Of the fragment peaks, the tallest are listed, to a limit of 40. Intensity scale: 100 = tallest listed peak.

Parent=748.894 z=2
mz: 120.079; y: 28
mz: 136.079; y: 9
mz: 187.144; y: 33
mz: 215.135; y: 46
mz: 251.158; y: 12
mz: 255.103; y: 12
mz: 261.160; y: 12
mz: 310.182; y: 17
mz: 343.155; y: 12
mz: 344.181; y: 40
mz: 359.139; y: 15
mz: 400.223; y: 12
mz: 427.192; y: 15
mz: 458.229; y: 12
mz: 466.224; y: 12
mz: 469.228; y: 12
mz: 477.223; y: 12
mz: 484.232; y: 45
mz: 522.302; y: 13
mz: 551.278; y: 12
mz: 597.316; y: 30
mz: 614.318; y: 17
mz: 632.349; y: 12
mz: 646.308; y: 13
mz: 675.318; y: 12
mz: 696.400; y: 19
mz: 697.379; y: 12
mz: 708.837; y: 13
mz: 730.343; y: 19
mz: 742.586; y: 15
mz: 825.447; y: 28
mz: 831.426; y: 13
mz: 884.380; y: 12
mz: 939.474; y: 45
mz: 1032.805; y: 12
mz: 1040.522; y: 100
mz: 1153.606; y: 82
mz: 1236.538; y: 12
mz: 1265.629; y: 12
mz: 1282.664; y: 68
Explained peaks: 187.144 = a_2, 215.135 = b_2, 310.182 = y_2, 344.181 = b_3, 466.224 = y_4-H2O, 484.232 = y_4, 597.316 = y_5, 696.400 = y_6, 825.447 = y_7, 939.474 = y_8, 1040.522 = y_9, 1153.606 = y_10, 1265.629 = y_11-NH3, 1282.664 = y_11
Call: TLEITNEVLSSYK
P(correct): 0.99
Mods: none
Molecular formula: C66H109N15O24
Monoisotopic mass: 1495.7770 Da
Share of listed intensity explained: 63%
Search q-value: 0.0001
Order taken from the database: T1-L2, Y12-K13

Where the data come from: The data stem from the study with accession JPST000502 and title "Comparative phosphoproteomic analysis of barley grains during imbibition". Cleavage enzyme: trypsin. The instrument was TripleTOF 5600.